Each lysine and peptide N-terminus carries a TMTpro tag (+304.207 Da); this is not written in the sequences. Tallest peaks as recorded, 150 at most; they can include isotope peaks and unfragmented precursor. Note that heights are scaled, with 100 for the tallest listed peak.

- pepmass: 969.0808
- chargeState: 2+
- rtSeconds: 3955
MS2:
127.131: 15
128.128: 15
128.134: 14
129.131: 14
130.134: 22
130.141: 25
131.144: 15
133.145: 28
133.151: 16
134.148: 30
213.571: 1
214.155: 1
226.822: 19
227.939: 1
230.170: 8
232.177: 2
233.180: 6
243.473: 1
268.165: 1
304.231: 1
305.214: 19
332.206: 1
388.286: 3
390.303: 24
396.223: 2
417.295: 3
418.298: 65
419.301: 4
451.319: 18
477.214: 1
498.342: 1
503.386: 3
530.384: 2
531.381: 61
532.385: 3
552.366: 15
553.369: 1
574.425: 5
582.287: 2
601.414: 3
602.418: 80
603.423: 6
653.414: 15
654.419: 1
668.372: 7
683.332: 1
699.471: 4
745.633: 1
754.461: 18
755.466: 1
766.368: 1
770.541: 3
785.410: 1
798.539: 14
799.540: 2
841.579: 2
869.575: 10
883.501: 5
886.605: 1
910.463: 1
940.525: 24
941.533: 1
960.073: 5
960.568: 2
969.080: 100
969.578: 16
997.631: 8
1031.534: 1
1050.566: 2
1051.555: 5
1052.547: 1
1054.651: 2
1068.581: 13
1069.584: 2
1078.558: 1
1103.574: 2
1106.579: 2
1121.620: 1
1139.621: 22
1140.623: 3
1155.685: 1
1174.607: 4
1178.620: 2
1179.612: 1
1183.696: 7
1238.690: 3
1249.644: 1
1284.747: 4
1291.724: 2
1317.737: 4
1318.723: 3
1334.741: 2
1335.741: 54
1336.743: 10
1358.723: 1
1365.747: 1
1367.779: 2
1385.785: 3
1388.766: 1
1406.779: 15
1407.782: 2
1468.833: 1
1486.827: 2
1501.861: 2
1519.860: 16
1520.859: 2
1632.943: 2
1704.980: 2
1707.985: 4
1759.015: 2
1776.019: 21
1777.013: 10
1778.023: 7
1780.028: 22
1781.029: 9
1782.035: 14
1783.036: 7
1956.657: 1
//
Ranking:
#1 ILAPVAQGETTTK [secure]
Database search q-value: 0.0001; Protein match: DNA gyrase subunit B (gyrB, Q6MRR8); Position in protein: 153-165
Labelled peaks: reporter 127.13, reporter 128.13, reporter 128.13, reporter 129.13, reporter 130.13, reporter 130.14, reporter 131.14, reporter 133.15, reporter 133.15, reporter 134.15, APV internal 268.17, whole tag 305.21, a1 390.30, PVAQ internal 396.22, b1 418.30, b1 iso1 419.30, y1 451.32, a2 503.39, b2 531.38, b2 iso1 532.39, y2 552.37, y2 iso1 553.37, a3 574.43, PVAQGE internal 582.29, b3 602.42, b3 iso1 603.42, y3 653.41, y3 iso1 654.42, y10^2 668.37, b4 699.47, y4 754.46, y4 iso1 755.47, a5 770.54, b5 798.54, b5 iso1 799.54, a6 841.58, b6 869.58, y5 883.50, y6 940.53, y6 iso1 941.53, precursor-18^2 960.07, precursor-18^2 iso1 960.57, precursor^2 969.08, precursor^2 iso1 969.58, b7 997.63, y7-18 1050.57, y7-17 1051.56, b8 1054.65, y7 1068.58, y7 iso1 1069.58, y8 1139.62, y8 iso1 1140.62, b9 1183.70, y9 1238.69, b10 1284.75, y10-18 1317.74, y10-17 1318.72, y10 1335.74, y10 iso1 1336.74, b11-18 1367.78, b11 1385.79, y11-18 1388.77, y11 1406.78, y11 iso1 1407.78, b12-18 1468.83, b12 1486.83, y12-18 1501.86, y12 1519.86, y12 iso1 1520.86

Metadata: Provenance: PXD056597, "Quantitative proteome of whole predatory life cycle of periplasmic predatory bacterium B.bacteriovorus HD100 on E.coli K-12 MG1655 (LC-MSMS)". Derived from Bdellovibrio bacteriovorus HD100. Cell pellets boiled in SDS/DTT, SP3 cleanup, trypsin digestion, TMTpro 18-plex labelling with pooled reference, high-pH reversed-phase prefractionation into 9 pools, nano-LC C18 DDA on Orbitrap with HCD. Sample details: strain: HD100 and K-12 MG1655; material: cell pellet; genotype: wild type; medium: Ca/HEPES buffer. Peptides were produced with trypsin as the protease. The instrument used was Orbitrap Fusion Lumos.